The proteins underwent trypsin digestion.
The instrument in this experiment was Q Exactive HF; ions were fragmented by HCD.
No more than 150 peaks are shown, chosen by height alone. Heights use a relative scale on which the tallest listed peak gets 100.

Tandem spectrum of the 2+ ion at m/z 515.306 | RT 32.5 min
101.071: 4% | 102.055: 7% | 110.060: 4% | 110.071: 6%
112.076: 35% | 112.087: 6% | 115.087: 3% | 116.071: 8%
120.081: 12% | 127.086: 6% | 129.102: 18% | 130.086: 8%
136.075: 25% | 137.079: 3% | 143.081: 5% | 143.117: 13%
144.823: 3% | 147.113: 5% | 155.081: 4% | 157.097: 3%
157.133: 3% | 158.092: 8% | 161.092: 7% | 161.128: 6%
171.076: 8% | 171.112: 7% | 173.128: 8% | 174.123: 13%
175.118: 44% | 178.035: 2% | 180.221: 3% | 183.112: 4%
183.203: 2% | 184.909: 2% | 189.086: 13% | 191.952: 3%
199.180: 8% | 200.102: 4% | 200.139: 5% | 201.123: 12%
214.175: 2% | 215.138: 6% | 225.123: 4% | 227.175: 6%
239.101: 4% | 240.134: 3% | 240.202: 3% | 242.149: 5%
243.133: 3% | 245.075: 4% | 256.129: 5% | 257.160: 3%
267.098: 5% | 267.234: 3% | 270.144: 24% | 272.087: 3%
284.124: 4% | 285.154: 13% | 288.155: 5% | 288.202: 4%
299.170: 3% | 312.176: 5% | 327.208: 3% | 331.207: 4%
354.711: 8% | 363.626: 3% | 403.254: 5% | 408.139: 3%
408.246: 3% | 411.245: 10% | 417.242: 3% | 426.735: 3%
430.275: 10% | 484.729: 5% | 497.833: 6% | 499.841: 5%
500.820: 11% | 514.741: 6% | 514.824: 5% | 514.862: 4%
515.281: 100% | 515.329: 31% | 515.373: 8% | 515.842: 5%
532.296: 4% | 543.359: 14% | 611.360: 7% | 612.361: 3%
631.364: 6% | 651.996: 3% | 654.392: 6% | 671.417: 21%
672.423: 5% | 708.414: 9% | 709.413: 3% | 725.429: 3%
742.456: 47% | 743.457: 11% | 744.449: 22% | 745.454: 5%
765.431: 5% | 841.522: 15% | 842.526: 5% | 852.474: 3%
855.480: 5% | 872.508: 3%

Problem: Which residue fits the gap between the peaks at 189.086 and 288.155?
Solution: Observed difference: 99.069. Matching residue: valine (V). Residue mass: 99.068.

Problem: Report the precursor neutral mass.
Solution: A neutral mass of 1028.597 Da follows from (m/z − 1.00728) × 2.

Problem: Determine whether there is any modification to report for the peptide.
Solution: Yes, it is modified: formylation on K8.

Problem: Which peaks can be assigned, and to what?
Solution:
175.118	y1+
331.207	y2+
430.275	y3+
543.359	y4+
671.417	y5+
742.456	y6+
841.522	y7+
189.086	b2+
288.155	b3+
158.092	y1-NH3+
654.392	y5-NH3+
725.429	y6-NH3+
171.076	b2-H2O+
270.144	b3-H2O+
161.092	a2+
299.170	internal-VAQ
101.071	imm Q
112.087	imm R-NH3
672.423	y5+ isotope
743.457	y6+ isotope
842.526	y7+ isotope

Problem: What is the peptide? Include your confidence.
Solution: STVAQLVK(fo)R (very likely, 90%)

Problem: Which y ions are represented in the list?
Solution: y1, y2, y3, y4, y5, y6 and y7.

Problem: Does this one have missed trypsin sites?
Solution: No site was missed.